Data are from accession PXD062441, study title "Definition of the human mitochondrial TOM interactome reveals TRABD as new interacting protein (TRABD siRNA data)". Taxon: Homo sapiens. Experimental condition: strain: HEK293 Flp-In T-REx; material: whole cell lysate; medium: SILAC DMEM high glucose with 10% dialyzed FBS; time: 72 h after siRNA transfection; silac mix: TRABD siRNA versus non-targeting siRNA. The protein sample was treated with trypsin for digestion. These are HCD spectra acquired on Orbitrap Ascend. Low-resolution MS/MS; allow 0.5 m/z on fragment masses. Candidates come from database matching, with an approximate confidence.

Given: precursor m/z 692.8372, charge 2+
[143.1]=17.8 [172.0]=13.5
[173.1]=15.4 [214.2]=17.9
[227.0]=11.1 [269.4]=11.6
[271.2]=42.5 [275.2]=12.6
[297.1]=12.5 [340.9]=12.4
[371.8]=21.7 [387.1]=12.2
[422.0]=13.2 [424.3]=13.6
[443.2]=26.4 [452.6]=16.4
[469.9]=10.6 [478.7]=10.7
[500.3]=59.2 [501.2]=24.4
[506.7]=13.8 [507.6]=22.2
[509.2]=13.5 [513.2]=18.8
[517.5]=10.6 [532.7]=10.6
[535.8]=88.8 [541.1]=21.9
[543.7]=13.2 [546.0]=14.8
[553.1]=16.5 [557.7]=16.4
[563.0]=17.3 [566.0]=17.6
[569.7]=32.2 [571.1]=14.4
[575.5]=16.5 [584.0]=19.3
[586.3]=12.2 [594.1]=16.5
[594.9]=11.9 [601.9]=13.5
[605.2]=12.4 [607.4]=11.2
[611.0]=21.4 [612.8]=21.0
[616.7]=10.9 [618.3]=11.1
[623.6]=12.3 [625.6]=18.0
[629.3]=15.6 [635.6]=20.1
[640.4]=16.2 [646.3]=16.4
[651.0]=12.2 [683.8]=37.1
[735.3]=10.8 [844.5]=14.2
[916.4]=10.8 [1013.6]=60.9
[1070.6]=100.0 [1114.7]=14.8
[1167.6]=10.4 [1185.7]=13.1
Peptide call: AAATPESQEPQAK[Carbamidomethyl]
Assignment confidence: 50%
Also possible: AAATPESQE[Carbamidomethyl]PQAK (prob. 5%)
The doubt is over which residue is modified.
Ion assignments (best match):
[143.1]=17.8 [b2] [172.0]=13.5 [?]
[173.1]=15.4 [?] [214.2]=17.9 [b3]
[227.0]=11.1 [?] [269.4]=11.6 [?]
[271.2]=42.5 [?] [275.2]=12.6 [y2]
[297.1]=12.5 [?] [340.9]=12.4 [?]
[371.8]=21.7 [?] [387.1]=12.2 [?]
[422.0]=13.2 [?] [424.3]=13.6 [?]
[443.2]=26.4 [?] [452.6]=16.4 [?]
[469.9]=10.6 [?] [478.7]=10.7 [?]
[500.3]=59.2 [y4] [501.2]=24.4 [y4 isotope]
[506.7]=13.8 [?] [507.6]=22.2 [?]
[509.2]=13.5 [?] [513.2]=18.8 [?]
[517.5]=10.6 [?] [532.7]=10.6 [?]
[535.8]=88.8 [y9^2] [541.1]=21.9 [?]
[543.7]=13.2 [?] [546.0]=14.8 [?]
[553.1]=16.5 [?] [557.7]=16.4 [?]
[563.0]=17.3 [?] [566.0]=17.6 [?]
[569.7]=32.2 [?] [571.1]=14.4 [?]
[575.5]=16.5 [?] [584.0]=19.3 [?]
[586.3]=12.2 [?] [594.1]=16.5 [?]
[594.9]=11.9 [?] [601.9]=13.5 [?]
[605.2]=12.4 [?] [607.4]=11.2 [?]
[611.0]=21.4 [?] [612.8]=21.0 [?]
[616.7]=10.9 [?] [618.3]=11.1 [?]
[623.6]=12.3 [?] [625.6]=18.0 [?]
[629.3]=15.6 [y5] [635.6]=20.1 [?]
[640.4]=16.2 [?] [646.3]=16.4 [?]
[651.0]=12.2 [?] [683.8]=37.1 [prec-18^2]
[735.3]=10.8 [?] [844.5]=14.2 [y7]
[916.4]=10.8 [?] [1013.6]=60.9 [?]
[1070.6]=100.0 [y9] [1114.7]=14.8 [?]
[1167.6]=10.4 [?] [1185.7]=13.1 [?]